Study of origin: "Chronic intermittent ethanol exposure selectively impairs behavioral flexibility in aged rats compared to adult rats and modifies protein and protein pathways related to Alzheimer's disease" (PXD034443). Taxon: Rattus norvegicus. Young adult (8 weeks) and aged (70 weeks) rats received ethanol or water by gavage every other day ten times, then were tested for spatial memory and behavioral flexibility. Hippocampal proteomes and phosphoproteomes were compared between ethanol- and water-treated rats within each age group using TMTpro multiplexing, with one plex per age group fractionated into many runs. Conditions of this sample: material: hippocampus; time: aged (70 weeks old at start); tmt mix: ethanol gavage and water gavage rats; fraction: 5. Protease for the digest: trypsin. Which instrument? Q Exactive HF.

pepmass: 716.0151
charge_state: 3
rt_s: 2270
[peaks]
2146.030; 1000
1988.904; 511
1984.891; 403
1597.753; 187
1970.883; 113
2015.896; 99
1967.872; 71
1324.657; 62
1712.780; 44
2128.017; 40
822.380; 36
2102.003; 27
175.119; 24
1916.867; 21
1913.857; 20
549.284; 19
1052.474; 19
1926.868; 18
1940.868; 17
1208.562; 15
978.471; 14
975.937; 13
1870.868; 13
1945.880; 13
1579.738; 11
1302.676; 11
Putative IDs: not identified